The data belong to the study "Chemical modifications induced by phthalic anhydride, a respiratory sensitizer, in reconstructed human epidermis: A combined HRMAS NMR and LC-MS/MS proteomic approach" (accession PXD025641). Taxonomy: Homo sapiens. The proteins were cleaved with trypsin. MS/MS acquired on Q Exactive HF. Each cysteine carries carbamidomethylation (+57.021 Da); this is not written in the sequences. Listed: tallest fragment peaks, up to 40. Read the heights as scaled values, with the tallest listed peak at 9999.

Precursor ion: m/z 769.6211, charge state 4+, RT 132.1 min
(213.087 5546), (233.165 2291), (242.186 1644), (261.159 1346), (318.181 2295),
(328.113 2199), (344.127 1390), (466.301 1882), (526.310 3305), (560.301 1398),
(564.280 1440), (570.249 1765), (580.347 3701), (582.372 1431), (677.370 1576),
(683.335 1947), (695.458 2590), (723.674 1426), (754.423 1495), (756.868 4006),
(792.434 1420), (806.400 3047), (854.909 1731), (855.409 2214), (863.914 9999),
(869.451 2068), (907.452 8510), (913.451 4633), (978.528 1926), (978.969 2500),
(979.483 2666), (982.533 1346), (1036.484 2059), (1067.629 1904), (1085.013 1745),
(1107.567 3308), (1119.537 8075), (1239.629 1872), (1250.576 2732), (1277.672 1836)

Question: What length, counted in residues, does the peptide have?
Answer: The peptide is 26 residues long.

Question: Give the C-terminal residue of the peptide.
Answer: Lysine [K].

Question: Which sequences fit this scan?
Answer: [Gln->pyro-Glu]-QILKNPDDPDMVDVFMDHLDIDHNKK
ID confidence: very high, 99%
Lower-ranked matches: none found

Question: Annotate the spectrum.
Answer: int(PD) at 213.087, int(LK) at 242.186, int(PDD) at 328.113, int(PDM) at 344.127, b4 at 466.301, y4 at 526.310, y9²⁺ at 560.301, b5 at 580.347, y11²⁺ at 683.335, y18³⁺ at 723.674, y6 at 754.423, y12²⁺ at 756.868, b7 at 792.434, y13²⁺ at 806.400, y14-H2O²⁺ at 854.909, y14-NH3²⁺ at 855.409, y14²⁺ at 863.914, y7 at 869.451, b8 at 907.452, y15²⁺ at 913.451, y16²⁺ at 978.969, y8 at 982.533, y17²⁺ at 1036.484, y18²⁺ at 1085.013, b10 at 1119.537, b11 at 1250.576

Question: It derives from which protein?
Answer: Filaggrin (FLG, P20930), residues 43 to 68.

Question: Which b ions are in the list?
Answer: b4, b5, b7, b8, b10 and b11.